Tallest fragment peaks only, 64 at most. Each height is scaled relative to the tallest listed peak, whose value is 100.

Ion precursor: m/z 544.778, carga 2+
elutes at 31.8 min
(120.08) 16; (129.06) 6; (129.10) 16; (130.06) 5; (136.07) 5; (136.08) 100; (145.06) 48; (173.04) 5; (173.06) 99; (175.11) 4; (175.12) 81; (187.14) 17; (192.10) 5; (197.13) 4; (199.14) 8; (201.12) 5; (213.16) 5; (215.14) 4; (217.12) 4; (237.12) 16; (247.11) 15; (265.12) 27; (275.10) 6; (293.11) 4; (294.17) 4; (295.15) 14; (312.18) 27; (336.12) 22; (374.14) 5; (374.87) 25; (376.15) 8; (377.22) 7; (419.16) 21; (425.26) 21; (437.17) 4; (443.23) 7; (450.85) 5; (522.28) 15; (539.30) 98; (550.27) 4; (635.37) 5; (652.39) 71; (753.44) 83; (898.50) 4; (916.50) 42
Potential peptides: {"(+43.01)-EYTINLHR": "90%"}
Formula: C47H73N15O15
Theoretical neutral mass: 1087.5411 Da
Explained intensity: 85%
Cleavages seen: 7 of 7
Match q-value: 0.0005
Measured neutral mass: 1087.541 Da
Annotated peaks:
(120.08) 16 [?]; (129.06) 6 [?]; (129.10) 16 [?]; (130.06) 5 [?]; (136.07) 5 [?]; (136.08) 100 [imm(Y)]; (145.06) 48 [a1+]; (173.04) 5 [?]; (173.06) 99 [b1+]; (175.11) 4 [?]; (175.12) 81 [y1+]; (187.14) 17 [int. TI-CO]; (192.10) 5 [?]; (197.13) 4 [int. TI-H2O]; (199.14) 8 [?]; (201.12) 5 [?]; (213.16) 5 [?]; (215.14) 4 [int. TI]; (217.12) 4 [?]; (237.12) 16 [int. YT-CO]; (247.11) 15 [int. YT-H2O]; (265.12) 27 [int. YT]; (275.10) 6 [?]; (293.11) 4 [?]; (294.17) 4 [y2-H2O+]; (295.15) 14 [y2-NH3+]; (312.18) 27 [y2+]; (336.12) 22 [b2+]; (374.14) 5 [?]; (374.87) 25 [?]; (376.15) 8 [?]; (377.22) 7 [y6++]; (419.16) 21 [b3-H2O+]; (425.26) 21 [y3+]; (437.17) 4 [b3+]; (443.23) 7 [?]; (450.85) 5 [?]; (522.28) 15 [y4-NH3+]; (539.30) 98 [y4+]; (550.27) 4 [?]; (635.37) 5 [y5-NH3+]; (652.39) 71 [y5+]; (753.44) 83 [y6+]; (898.50) 4 [?]; (916.50) 42 [y7+]

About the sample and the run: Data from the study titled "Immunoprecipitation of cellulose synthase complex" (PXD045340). The sample was sourced from Arabidopsis thaliana. Experimental condition: material: seedlings; genotype: expressing LTi6b-GFP; treatment: control bait LTi6b-GFP; time: 10 days old; extract: GFP-Trap immunoprecipitation, on-bead trypsin digest. The protease used was trypsin. The peptide ions were fragmented by HCD; the mass spectrometer was Q Exactive.